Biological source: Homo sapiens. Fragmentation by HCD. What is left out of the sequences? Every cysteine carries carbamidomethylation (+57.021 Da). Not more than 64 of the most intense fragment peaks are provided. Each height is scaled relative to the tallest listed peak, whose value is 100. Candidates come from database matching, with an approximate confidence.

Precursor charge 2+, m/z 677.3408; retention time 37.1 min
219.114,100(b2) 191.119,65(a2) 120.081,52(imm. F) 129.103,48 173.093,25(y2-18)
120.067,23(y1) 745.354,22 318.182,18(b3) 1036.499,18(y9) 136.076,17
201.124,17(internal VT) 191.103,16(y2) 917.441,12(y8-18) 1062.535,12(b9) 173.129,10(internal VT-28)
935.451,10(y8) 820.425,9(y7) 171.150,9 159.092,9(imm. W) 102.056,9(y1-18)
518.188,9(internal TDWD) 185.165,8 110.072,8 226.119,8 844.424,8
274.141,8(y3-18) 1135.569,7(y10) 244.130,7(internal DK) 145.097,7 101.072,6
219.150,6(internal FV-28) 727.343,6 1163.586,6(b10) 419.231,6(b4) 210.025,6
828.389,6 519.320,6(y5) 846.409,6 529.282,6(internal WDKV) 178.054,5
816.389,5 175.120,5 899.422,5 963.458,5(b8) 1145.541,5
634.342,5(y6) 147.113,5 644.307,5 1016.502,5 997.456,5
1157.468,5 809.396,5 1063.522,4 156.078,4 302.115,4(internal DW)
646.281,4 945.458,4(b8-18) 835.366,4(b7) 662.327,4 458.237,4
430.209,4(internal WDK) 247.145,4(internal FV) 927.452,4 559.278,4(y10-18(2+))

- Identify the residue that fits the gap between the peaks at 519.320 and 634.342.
  The residue matching the gap of 115.022 is aspartate (D), residue mass 115.027.

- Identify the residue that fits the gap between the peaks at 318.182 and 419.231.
  Subtraction gives 101.049, which matches the residue mass of threonine (T) (101.048).

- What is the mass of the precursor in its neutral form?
  1352.667 Da, obtained as 2 × (m/z − 1.00728).

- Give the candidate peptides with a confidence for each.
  {"AFVTDWDKVTAT": 0.99}

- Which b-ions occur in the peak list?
  b2, b3, b4, b7, b8, b9 and b10.

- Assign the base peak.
  m/z 219.114 is b2: the first 2 residues (AF), charge 1+.